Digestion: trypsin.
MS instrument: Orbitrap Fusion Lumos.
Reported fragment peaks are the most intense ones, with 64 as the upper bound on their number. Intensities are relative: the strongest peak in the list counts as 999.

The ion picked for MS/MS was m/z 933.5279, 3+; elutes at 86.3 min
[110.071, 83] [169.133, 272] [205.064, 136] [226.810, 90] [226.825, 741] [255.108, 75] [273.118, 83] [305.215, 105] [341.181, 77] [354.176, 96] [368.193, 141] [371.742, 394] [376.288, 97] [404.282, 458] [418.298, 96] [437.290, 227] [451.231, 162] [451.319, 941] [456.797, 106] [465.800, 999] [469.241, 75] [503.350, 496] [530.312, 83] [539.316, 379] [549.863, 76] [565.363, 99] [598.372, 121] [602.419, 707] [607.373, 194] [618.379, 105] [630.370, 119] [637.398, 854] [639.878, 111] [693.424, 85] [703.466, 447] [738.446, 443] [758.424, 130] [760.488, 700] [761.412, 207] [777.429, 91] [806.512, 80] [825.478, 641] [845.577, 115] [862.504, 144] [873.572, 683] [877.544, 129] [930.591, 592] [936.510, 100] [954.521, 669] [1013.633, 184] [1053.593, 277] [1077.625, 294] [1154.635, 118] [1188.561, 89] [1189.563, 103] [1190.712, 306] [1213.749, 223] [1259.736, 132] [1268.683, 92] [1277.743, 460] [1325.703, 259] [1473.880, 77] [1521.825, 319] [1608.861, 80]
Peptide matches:
1) [TMTpro]-VVVTGLGM[Oxidation]LSPVGNTVESTWK[TMTpro] 99%
Modifications: a TMTpro tag on the N-terminus, oxidation on M8 and a TMTpro tag on K21
Formula: C113[13C]14H210N26[15N]4O37S
Precursor mass error: +2.6 ppm
Intensity explained: 68%
Bond coverage: 19 of 20
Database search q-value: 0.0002
Measured neutral mass: 2797.562 Da
Peak assignments: 205.06: GM[Oxidation] internal | 255.11: GNT-H2O internal | 273.12: GNT internal | 305.22: intact tag | 341.18: SPVG internal | 368.19: PVGN internal | 376.29: a1 | 404.28: b1 | 451.32: y1 | 469.24: PVGNT internal | 503.35: b2 | 602.42: b3 | 637.40: y2 | 703.47: b4 | 738.45: y3 | 760.49: b5 | 761.41: y11 2+ | 825.48: y4 | 845.58: a6 | 873.57: b6 | 930.59: b7 | 936.51: y5-H2O | 954.52: y5 | 1013.63: b8-CH4SO | 1053.59: y6 | 1077.63: b8 | 1154.64: y7 | 1190.71: b9 | 1213.75: b10-CH4SO | 1259.74: b10-H2O | 1268.68: y8 | 1277.74: b10 | 1325.70: y9 | 1521.83: y11 | 1608.86: y12